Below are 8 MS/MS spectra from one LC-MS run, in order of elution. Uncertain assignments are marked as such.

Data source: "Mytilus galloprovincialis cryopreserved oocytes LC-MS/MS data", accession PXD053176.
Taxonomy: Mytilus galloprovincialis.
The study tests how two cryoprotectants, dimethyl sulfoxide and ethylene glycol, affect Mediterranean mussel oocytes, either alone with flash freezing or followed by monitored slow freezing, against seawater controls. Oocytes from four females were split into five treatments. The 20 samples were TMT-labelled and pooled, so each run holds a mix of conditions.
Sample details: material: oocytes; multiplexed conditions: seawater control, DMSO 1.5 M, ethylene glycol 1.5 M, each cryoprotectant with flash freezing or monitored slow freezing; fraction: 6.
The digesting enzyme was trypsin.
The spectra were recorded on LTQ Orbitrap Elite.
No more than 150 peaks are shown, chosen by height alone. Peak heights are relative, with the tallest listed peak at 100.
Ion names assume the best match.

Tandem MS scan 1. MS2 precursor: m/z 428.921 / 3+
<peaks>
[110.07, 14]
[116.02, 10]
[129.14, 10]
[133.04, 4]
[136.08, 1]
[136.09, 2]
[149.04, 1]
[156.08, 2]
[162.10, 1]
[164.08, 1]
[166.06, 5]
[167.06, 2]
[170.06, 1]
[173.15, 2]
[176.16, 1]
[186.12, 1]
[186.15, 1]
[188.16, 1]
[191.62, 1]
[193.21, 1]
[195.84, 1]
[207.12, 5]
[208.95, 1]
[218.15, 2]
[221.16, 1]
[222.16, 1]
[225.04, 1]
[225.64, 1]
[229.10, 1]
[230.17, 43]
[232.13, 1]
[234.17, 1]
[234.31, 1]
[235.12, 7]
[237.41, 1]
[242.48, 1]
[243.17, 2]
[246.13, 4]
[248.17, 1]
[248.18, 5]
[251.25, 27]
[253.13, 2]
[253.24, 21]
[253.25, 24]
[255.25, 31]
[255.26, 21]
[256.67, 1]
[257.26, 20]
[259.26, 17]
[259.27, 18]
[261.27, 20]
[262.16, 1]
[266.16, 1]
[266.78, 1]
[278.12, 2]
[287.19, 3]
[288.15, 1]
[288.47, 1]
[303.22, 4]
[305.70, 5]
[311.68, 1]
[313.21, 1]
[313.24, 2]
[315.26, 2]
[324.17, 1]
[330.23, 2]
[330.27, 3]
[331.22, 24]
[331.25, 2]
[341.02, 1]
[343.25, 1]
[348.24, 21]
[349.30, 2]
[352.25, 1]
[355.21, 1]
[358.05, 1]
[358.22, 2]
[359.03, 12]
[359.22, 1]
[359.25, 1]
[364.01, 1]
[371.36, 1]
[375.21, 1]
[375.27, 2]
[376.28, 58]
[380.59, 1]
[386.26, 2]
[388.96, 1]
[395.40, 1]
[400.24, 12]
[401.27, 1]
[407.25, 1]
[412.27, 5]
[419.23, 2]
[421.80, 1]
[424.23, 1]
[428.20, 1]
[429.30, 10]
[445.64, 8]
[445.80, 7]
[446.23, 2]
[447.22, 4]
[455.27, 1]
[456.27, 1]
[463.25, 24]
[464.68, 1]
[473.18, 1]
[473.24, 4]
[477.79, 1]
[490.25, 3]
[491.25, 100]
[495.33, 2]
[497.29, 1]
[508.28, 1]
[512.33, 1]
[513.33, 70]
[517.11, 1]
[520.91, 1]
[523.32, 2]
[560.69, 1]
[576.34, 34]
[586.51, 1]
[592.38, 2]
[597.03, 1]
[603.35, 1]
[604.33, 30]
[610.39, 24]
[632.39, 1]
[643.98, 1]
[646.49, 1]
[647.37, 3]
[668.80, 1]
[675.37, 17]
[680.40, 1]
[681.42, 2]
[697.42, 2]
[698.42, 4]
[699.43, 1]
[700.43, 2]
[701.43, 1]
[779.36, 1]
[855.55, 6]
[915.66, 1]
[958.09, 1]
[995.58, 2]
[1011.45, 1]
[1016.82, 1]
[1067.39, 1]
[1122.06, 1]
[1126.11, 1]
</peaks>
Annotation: 376.28 y1 +K(tmt), 513.33 y2 +H, 610.39 y3 +P, 305.70 y3++, 681.42 y4 +A, 331.22 b1 +(tmt)-T, 491.25 b2 +C(cam), 604.33 b3 +I, 675.37 b4 +A, 359.25 y1-NH3, 495.33 y2-H2O, 592.38 y3-H2O, 473.24 b2-H2O, 303.22 a1, 463.25 a2, 576.34 a3, 647.37 a4, 207.12 internal-PH-CO, 235.12 internal-PH, 110.07 immonium H, 133.04 immonium C(cam), 230.17 cleaved tag, 129.14 reporter
Candidates, best first:
1. (tmt)-TC(cam)IAPHK(tmt) [95%]

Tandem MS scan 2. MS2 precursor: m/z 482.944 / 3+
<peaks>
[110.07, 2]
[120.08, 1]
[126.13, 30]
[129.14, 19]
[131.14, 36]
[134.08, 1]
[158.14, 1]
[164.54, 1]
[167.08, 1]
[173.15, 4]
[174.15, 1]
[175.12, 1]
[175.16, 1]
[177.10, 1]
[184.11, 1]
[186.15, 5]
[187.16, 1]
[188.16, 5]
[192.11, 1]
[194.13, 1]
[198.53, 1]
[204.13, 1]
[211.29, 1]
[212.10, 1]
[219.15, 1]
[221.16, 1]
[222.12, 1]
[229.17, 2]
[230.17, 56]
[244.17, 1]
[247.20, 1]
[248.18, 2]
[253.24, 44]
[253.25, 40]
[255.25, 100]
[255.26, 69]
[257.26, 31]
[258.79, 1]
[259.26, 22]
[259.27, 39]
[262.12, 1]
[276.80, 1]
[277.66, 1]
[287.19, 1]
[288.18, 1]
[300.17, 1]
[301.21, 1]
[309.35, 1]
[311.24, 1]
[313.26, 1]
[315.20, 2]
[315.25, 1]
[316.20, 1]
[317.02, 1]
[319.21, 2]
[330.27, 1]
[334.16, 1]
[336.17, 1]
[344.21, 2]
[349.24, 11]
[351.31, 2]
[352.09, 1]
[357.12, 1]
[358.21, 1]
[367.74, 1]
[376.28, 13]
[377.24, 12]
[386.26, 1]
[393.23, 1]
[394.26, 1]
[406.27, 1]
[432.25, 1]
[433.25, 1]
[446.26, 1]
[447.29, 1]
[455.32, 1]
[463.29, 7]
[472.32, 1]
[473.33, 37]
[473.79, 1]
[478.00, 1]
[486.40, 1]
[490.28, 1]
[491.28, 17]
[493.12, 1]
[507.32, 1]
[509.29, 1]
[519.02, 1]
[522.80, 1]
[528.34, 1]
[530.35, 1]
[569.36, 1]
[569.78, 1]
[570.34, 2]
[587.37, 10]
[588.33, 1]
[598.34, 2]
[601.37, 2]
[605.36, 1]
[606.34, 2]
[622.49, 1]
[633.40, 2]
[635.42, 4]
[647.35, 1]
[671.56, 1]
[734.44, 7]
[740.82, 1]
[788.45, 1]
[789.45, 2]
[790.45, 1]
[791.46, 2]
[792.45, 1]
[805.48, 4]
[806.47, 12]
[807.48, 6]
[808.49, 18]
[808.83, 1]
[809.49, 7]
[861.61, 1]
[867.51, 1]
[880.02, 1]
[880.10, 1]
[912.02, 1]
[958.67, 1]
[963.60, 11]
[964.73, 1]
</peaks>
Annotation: none
Candidates, best first: no peptide assigned

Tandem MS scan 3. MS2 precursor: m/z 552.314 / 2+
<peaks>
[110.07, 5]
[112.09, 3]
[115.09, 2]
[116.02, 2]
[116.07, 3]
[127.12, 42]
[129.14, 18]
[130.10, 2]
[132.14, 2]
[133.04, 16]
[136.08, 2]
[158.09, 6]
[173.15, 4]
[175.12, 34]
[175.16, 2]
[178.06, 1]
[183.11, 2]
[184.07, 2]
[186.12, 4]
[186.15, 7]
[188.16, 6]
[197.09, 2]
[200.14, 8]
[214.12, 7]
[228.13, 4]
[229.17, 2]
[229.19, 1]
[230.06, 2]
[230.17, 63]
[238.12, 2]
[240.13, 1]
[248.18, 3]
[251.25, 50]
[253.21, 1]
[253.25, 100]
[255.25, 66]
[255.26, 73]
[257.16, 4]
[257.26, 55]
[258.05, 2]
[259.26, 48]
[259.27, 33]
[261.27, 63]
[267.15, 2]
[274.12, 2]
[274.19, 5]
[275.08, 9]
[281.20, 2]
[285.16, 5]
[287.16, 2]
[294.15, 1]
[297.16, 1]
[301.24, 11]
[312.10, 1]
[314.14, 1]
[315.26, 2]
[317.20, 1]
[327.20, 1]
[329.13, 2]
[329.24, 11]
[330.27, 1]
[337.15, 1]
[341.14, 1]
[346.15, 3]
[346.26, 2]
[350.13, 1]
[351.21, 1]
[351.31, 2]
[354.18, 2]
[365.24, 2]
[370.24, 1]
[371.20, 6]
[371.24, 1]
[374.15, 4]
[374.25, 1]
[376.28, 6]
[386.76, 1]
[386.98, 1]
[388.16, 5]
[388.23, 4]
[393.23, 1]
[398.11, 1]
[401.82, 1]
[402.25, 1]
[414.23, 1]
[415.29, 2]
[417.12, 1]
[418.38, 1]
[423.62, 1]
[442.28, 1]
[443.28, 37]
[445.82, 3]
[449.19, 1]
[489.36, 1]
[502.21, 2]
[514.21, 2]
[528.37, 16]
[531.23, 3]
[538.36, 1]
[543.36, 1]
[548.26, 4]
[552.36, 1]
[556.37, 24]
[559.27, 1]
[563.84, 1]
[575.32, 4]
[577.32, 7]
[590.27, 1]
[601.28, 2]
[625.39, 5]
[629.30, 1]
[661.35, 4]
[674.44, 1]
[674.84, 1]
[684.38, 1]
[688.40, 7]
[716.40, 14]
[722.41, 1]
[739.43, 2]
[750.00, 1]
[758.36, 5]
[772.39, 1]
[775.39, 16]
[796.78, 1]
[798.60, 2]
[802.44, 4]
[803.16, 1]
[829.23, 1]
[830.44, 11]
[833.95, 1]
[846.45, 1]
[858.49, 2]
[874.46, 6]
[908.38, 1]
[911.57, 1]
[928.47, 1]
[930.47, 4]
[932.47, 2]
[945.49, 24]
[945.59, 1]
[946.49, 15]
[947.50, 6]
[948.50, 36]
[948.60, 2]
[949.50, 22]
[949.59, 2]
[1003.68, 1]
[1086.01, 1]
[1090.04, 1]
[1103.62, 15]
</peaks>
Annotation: 175.12 y1 +R, 274.19 y2 +V, 388.23 y3 +N, 548.26 y4 +C(cam), 661.35 y5 +I, 775.39 y6 +N, 329.24 b1 +(tmt)-V, 443.28 b2 +N, 556.37 b3 +I, 716.40 b4 +C(cam), 830.44 b5 +N, 158.09 y1-NH3, 257.16 y2-NH3, 371.20 y3-NH3, 531.23 y4-NH3, 758.36 y6-NH3, 538.36 b3-H2O, 301.24 a1, 415.29 a2, 528.37 a3, 688.40 a4, 802.44 a5, 1103.62 p, 374.15 internal-C(cam)NV, 388.16 internal-NIC(cam), 502.21 internal-NIC(cam)N, 112.09 immonium R-NH3, 133.04 immonium C(cam), 230.17 cleaved tag, 127.12 reporter, 129.14 reporter
Candidates, best first:
1. (tmt)-VNIC(cam)NVR [90%]

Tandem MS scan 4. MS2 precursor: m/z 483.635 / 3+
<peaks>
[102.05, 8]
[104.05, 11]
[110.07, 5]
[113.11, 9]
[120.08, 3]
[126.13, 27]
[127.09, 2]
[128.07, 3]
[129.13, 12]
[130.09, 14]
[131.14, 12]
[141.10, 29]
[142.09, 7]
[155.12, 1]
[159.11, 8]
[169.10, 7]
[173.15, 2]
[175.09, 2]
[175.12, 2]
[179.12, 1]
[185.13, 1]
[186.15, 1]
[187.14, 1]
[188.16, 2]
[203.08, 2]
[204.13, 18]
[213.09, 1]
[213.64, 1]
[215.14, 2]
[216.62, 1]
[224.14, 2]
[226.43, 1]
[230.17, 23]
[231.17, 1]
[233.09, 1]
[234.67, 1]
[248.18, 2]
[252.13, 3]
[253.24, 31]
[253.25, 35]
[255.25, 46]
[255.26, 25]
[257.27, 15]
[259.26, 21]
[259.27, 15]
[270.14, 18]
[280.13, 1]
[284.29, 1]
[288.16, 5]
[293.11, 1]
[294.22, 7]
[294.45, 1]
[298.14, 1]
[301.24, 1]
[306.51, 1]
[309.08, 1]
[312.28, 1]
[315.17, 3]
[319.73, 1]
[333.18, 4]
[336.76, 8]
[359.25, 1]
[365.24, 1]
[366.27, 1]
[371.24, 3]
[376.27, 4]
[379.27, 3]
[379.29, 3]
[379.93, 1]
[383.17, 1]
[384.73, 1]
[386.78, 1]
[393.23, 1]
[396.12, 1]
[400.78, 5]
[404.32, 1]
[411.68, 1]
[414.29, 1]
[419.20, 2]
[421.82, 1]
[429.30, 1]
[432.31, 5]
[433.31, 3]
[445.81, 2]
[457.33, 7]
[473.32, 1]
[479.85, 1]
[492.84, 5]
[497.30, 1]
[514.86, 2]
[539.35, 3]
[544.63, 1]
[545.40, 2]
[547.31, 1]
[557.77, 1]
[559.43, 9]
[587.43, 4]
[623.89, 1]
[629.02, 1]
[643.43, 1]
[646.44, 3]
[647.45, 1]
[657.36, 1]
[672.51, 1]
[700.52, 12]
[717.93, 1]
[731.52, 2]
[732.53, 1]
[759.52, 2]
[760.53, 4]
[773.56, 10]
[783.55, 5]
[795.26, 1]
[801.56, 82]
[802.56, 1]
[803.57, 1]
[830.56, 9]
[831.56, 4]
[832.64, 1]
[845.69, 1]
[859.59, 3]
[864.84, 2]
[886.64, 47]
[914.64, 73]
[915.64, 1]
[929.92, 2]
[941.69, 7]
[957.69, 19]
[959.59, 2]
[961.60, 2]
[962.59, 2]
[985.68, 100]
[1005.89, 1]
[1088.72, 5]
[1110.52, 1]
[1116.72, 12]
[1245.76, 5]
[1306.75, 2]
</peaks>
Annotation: none
Candidates, best first: not identified

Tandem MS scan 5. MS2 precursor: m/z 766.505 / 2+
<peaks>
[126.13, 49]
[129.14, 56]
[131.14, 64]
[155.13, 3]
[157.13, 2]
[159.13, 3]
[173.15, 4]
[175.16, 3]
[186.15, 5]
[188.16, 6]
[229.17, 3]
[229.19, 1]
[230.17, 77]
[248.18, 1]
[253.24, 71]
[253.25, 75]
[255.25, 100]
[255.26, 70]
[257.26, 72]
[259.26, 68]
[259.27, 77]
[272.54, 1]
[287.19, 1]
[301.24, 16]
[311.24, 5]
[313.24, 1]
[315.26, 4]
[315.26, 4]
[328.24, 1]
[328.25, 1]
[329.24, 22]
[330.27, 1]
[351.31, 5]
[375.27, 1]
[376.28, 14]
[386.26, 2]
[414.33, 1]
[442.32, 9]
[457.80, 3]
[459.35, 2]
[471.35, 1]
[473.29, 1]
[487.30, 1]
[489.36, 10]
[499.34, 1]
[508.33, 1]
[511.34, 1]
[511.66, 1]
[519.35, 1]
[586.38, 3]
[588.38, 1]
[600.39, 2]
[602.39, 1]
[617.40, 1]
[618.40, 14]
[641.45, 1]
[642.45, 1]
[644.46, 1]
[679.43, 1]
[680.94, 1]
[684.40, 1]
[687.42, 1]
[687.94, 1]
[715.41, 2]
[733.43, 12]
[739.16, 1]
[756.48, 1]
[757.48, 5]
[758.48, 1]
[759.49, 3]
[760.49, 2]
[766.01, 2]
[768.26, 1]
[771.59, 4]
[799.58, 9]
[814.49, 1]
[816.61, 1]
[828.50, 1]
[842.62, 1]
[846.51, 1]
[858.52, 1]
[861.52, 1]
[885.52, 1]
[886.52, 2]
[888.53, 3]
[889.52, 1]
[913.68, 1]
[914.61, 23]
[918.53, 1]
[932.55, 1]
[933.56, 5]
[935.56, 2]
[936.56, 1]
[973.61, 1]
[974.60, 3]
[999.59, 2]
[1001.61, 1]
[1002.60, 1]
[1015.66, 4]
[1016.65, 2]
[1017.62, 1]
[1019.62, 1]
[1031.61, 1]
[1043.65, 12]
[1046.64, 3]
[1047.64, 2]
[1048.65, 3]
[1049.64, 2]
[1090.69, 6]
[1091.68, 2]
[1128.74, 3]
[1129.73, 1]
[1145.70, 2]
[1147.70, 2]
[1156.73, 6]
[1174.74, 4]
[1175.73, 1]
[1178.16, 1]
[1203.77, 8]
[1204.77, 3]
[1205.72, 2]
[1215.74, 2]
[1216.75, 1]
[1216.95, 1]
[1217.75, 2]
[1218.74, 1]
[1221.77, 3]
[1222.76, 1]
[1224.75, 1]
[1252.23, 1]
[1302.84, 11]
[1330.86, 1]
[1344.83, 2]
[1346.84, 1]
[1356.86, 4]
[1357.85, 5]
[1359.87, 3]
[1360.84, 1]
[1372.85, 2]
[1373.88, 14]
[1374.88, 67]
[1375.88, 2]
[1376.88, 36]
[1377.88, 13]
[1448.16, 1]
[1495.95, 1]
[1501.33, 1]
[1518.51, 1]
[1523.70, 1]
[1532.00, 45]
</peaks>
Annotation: 376.28 y1 +K(tmt), 489.36 y2 +L, 618.40 y3 +E, 733.43 y4 +D, 1090.69 y5 +K(tmt), 1203.77 y6 +L, 602.39 y6++, 329.24 b1 +(tmt)-V, 442.32 b2 +L, 799.58 b3 +K(tmt), 914.61 b4 +D, 457.80 b4++, 1043.65 b5 +E, 1156.73 b6 +L, 471.35 y2-H2O, 600.39 y3-H2O, 715.41 y4-H2O, 301.24 a1, 414.33 a2, 771.59 a3, 1015.66 a5, 1128.74 a6, 1532.00 p, 230.17 cleaved tag, 126.13 reporter, 129.14 reporter, 131.14 reporter, 1204.77 y6 isotope
Candidates, best first:
1. (tmt)-VLK(tmt)DELK(tmt) [85%]

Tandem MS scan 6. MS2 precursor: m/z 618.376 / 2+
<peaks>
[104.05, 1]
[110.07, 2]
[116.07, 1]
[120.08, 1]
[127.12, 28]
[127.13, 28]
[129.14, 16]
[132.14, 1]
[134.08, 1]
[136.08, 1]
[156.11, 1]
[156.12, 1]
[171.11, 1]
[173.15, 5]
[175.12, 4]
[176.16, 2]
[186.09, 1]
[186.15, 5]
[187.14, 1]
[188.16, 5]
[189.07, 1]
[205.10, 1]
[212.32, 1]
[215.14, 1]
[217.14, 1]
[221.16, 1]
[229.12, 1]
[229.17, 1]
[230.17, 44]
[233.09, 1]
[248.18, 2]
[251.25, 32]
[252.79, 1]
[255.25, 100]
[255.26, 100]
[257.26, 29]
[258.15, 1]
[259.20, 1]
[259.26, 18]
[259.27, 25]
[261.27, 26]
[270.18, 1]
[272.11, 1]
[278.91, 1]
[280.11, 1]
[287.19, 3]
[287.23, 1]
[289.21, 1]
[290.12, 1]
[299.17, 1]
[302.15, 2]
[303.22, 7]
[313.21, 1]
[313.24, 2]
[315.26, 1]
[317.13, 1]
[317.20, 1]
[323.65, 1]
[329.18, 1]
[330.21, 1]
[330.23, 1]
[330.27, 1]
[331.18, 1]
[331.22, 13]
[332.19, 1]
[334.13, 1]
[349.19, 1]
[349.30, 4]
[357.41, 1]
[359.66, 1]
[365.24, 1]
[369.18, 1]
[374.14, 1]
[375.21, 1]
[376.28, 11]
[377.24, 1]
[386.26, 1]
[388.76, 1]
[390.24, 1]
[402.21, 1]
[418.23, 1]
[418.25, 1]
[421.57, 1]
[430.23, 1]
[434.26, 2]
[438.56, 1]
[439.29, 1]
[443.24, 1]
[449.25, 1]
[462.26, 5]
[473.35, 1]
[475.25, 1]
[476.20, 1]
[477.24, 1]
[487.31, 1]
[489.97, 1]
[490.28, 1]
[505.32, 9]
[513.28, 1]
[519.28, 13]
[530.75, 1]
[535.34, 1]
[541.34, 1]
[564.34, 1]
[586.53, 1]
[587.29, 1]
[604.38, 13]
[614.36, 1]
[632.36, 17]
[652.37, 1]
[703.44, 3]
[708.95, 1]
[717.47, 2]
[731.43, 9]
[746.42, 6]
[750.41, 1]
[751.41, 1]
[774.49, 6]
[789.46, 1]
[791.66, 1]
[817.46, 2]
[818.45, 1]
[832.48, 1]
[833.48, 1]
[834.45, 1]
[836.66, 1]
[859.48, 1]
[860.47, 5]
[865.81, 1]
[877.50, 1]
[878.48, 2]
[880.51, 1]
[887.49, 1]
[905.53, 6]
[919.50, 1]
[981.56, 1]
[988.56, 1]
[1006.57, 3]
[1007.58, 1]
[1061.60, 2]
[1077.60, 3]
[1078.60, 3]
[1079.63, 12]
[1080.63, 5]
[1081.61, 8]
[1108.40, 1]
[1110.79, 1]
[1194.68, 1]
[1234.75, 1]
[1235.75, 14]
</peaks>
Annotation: 376.28 y1 +K(tmt), 505.32 y2 +E, 717.47 y4 +LV, 774.49 y5 +G, 905.53 y6 +M, 331.22 b1 +(tmt)-T, 462.26 b2 +M, 519.28 b3 +G, 632.36 b4 +L, 731.43 b5 +V, 860.47 b6 +E, 487.31 y2-H2O, 303.22 a1, 434.26 a2, 703.44 a5, 832.48 a6, 1235.75 p, 270.18 internal-GLV, 302.15 internal-MGL, 104.05 immonium M, 230.17 cleaved tag, 127.12 reporter, 127.13 reporter, 129.14 reporter, 833.48 a6 isotope
Candidates, best first:
1. (tmt)-TMGLVEK(tmt) [90%]

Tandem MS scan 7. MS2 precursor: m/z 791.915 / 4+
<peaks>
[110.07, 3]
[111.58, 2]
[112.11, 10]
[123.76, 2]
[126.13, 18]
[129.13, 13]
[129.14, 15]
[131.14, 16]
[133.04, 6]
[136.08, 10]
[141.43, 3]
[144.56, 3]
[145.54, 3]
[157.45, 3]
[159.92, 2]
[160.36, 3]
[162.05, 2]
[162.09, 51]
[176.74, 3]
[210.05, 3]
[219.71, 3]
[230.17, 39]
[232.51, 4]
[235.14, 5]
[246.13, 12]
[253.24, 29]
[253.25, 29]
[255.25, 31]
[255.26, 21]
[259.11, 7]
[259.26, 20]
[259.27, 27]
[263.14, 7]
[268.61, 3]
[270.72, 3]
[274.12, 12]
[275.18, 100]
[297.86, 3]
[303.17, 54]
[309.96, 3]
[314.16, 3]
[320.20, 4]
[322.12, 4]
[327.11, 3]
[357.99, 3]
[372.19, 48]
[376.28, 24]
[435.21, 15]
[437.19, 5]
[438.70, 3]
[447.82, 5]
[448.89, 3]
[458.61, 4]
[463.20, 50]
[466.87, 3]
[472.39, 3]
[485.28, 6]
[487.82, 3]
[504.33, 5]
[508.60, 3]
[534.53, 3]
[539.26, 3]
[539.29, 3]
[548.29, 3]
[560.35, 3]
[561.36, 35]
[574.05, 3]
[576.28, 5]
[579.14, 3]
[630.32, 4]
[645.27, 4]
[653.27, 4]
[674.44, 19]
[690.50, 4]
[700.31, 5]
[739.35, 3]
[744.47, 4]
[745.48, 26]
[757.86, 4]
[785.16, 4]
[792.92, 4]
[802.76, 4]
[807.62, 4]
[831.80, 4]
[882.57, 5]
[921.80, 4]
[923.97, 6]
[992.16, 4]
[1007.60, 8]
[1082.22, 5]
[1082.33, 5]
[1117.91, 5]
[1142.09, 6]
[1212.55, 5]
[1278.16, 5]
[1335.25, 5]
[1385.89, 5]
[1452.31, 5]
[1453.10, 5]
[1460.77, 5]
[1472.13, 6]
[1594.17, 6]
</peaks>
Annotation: none
Candidates, best first: no confident match

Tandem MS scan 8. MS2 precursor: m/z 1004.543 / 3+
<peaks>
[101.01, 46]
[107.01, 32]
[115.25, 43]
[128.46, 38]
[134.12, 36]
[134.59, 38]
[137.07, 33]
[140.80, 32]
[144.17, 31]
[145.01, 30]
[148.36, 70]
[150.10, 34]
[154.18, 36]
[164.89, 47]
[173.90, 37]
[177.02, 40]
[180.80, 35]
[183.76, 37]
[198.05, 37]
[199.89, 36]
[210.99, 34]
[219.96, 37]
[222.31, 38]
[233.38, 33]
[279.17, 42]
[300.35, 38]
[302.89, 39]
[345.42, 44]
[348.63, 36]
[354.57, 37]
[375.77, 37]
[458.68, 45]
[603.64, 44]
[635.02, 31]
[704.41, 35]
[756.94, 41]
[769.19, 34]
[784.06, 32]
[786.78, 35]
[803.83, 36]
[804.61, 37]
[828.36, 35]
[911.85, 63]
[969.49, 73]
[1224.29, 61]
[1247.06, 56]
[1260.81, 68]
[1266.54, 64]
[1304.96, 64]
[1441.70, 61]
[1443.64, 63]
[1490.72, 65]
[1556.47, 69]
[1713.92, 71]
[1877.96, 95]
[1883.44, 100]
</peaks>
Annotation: none
Candidates, best first: no peptide assigned